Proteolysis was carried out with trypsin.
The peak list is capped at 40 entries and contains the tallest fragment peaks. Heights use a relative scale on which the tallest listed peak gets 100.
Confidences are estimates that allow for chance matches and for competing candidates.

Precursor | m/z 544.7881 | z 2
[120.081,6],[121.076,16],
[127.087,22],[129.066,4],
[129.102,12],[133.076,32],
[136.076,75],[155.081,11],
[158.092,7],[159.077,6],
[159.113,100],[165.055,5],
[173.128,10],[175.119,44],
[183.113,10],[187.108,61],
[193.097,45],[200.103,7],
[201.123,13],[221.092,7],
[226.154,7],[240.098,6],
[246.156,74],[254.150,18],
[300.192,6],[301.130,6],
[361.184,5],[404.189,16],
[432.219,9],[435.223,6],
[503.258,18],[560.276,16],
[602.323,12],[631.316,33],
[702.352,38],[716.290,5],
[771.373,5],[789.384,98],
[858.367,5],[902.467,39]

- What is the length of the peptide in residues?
  Residue count: 11.

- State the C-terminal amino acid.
  R, that is, arginine.

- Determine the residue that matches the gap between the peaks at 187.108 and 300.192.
  gap=113.084; residue=leucine or isoleucine (L/I); residue mass=113.084

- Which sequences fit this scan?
    SVISAAQADAR 0.99

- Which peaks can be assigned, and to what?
  175.12  y1 +R
246.16  y2 +A
361.18  y3 +D
432.22  y4 +A
560.28  y5 +Q
631.32  y6 +A
702.35  y7 +A
789.38  y8 +S
902.47  y9 +I
187.11  b2 +SV
300.19  b3 +I
158.09  y1-NH3
771.37  y8-H2O
159.11  a2
159.08  int SA
173.13  int IS-CO
183.11  int IS-H2O
200.10  int AQ
201.12  int IS

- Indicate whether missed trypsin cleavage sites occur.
  Missed sites: 0.

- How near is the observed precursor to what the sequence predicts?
  Theoretical m/z = 544.7884, thus error = -0.5 ppm.

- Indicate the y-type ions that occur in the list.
  y1, y2, y3, y4, y5, y6, y7, y8 and y9.